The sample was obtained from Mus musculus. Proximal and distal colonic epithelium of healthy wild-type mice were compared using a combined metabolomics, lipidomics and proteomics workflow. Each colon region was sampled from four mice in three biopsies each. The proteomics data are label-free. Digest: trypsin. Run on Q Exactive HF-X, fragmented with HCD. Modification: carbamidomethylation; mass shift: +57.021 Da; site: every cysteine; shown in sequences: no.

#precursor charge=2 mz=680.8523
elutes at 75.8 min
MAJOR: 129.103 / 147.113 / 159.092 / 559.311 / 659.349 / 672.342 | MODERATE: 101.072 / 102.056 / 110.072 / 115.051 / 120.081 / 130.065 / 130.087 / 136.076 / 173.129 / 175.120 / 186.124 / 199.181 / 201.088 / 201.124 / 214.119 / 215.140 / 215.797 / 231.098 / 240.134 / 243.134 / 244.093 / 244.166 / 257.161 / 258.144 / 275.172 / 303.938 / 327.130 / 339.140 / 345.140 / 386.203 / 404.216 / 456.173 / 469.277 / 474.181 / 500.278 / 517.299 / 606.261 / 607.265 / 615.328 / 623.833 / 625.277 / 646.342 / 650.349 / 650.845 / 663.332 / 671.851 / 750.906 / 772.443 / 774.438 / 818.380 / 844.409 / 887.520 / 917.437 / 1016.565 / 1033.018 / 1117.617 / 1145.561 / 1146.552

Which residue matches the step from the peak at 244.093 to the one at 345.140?
It works out to 101.047, which fits threonine (T) (residue mass 101.048).

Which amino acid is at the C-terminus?
Lysine, written K.

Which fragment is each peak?
y1 at 147.113, y2 at 275.172, y3 at 404.216, y4 at 517.299, y5 at 646.342, y6 at 774.438, y7 at 887.520, y8 at 1016.565, y9 at 1117.617, y9(2+) at 559.311, y10(2+) at 623.833, b1 at 115.051, b2 at 244.093, b3 at 345.140, b4 at 474.181, b7 at 844.409, y1-18 at 129.103, y1-17 at 130.087, y2-18 at 257.161, y2-17 at 258.144, y3-18 at 386.203, y4-17 at 500.278, b3-18 at 327.130, b4-18 at 456.173, precursor-18(2+) at 671.851, precursor-17(2+) at 672.342, int(EL-28) at 215.140, int(ET) at 231.098, int(EL) at 243.134, immonium Q at 101.072, immonium E at 102.056

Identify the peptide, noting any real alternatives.
  [+43.0058]-AETELKELEQK | 0.90